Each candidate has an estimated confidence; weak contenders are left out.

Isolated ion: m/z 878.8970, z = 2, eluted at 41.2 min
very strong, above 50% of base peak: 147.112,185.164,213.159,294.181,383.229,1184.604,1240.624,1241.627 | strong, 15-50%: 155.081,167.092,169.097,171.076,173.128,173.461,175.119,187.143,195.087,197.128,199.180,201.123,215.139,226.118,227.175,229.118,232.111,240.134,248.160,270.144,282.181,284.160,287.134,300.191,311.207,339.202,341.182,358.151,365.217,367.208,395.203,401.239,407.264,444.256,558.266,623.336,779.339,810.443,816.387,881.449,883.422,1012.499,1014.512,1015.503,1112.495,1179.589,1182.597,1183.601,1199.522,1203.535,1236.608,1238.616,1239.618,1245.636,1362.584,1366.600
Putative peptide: TVGHYSNDEMSEIFK
Assignment confidence: 99%
Alternatives: none close
Error: +1.2 ppm; Intensity explained: 27%; Backbone bonds with an ion: 9 of 14; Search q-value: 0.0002; Measured neutral mass: 1755.779 Da
Peak identities: y1 at 147.11; a2 at 173.13; b2 at 201.12; b3-18 at 240.13; y2 at 294.18; int(GHY) at 358.15; a4 at 367.21; b4 at 395.20; y3 at 407.26; b5 at 558.27; y5 at 623.34; y7 at 883.42; y9 at 1112.50; y10 at 1199.52; y11 at 1362.58

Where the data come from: Protease for the digest: trypsin. Fragment spectra were generated by HCD and measured on Orbitrap Fusion.